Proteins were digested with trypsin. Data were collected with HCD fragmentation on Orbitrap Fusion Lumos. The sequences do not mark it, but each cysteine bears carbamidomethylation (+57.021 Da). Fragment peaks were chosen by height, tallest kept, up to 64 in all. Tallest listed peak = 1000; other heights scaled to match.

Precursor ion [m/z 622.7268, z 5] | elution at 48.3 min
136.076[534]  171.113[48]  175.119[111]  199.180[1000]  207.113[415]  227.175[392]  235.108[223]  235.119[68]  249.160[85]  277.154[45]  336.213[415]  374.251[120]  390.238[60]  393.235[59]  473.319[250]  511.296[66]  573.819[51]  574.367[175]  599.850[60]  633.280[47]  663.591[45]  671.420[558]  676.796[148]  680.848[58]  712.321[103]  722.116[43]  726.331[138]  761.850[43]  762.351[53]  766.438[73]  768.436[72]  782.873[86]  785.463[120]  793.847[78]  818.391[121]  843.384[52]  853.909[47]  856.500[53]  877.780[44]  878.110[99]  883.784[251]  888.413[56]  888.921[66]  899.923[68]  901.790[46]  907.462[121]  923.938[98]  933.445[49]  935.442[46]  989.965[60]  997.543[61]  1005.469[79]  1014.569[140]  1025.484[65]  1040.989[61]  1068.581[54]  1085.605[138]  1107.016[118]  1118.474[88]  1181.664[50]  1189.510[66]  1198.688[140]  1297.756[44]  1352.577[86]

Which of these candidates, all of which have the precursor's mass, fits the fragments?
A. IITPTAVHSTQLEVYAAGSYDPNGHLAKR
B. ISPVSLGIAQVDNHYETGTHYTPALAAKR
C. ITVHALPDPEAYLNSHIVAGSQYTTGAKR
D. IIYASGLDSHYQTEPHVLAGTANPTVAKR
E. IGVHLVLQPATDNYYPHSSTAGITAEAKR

Select D (IIYASGLDSHYQTEPHVLAGTANPTVAKR). Matched b and y ions: 4 for A, 2 for B, 2 for C, 20 for D and 5 for E.

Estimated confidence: 0.99
Fragment assignments: 136.076 = immonium Y, 171.113 = GL internal, 175.119 = y1, 199.180 = a2, 207.113 = YA-CO internal, 227.175 = b2, 235.108 = YA internal, 235.119 = PH internal, 249.160 = IY-CO internal, 277.154 = IY internal, 336.213 = y6^2, 374.251 = y3, 390.238 = b3, 393.235 = y7^2, 473.319 = y4, 511.296 = y15^3, 574.367 = y5, 599.850 = y12^2, 671.420 = y6, 766.438 = y15^2, 768.436 = y7-NH3, 785.463 = y7, 856.500 = y8, 883.784 = y25^3, 907.462 = y26^3, 997.543 = y10-NH3, 1014.569 = y10, 1068.581 = y11-NH3, 1085.605 = y11, 1181.664 = y12-NH3, 1198.688 = y12, 1297.756 = y13